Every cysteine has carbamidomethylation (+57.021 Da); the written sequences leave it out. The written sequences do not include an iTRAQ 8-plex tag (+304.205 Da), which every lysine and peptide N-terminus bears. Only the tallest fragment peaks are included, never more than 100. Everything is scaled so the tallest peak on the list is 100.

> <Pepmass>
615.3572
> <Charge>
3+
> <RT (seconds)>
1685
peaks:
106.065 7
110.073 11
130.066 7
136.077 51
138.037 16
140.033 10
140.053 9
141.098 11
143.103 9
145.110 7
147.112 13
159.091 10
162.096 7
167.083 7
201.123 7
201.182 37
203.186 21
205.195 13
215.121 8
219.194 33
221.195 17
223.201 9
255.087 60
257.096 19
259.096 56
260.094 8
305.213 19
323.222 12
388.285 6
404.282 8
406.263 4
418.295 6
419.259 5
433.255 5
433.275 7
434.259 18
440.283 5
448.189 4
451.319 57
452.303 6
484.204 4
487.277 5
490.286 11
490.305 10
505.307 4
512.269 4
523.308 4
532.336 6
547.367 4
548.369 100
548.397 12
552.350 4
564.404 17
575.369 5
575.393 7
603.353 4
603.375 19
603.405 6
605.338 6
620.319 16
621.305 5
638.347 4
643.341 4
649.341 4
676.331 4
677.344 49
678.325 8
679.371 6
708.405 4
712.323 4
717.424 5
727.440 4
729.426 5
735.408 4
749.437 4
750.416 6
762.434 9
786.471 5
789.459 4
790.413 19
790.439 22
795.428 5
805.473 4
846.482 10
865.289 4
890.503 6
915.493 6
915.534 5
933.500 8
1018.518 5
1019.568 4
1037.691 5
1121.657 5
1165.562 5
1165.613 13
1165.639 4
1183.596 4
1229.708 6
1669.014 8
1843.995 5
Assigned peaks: 451.319 -> y1+ +K; 548.369 -> y2+ +P; 433.275 -> b1+ +Q; 490.286 -> b2+ +G; 603.375 -> b3+ +L; 789.459 -> b4+ +W; 846.482 -> b5+ +G; 933.500 -> b6+ +S; 1183.596 -> b8+ +YS; 915.493 -> b6-H2O+; 1165.613 -> b8-H2O+; 575.393 -> a3+; 136.077 -> imm(Y); 159.091 -> imm(W); 305.213 -> whole tag
Best hit: QGLWGSYSIPK (prob. 99%)
Mods: only the fixed ones
Chemical formula: C72[13C]14H134N20[15N]2O22
Monoisotopic mass: 1843.0453 Da
Mass error: +2.4 ppm
Intensity explained: 28%
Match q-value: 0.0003

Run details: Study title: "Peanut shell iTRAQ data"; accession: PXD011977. Source organism: Arachis hypogaea. The sample: run type: fraction series; material: shell; extract: high-pH reversed-phase peptide fraction; itraq channels: mixed treatment conditions. Digestion enzyme: trypsin. Instrument used: TripleTOF 5600.